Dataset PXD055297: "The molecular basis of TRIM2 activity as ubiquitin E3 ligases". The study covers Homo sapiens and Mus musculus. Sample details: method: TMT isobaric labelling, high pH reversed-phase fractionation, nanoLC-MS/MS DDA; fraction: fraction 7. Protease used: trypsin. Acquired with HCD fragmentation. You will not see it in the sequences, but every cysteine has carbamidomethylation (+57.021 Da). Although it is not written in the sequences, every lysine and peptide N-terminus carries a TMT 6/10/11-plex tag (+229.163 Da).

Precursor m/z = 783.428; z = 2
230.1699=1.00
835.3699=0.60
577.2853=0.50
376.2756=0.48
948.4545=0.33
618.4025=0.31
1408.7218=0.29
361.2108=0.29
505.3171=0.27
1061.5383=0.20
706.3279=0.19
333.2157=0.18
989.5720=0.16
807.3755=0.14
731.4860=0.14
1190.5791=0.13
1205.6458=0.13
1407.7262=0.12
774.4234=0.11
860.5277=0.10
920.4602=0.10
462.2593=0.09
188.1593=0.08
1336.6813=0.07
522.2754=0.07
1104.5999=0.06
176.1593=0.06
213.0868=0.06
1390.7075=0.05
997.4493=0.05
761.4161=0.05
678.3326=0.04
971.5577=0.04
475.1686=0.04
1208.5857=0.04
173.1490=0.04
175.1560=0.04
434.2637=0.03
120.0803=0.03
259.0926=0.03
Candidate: MTDEEILEK (prob. 0.99)
Intensity explained: 85%
What each peak is:
376.2756: y1+
505.3171: y2+
618.4025: y3+
731.4860: y4+
860.5277: y5+
989.5720: y6+
1104.5999: y7+
1205.6458: y8+
361.2108: b1+
462.2593: b2+
577.2853: b3+
706.3279: b4+
835.3699: b5+
948.4545: b6+
1061.5383: b7+
1190.5791: b8+
971.5577: y6-H2O+
333.2157: a1+
434.2637: a2+
678.3326: a4+
807.3755: a5+
920.4602: a6+
774.4234: prec-H2O++
259.0926: int(EE)
475.1686: int(TDEE)
230.1699: cleaved tag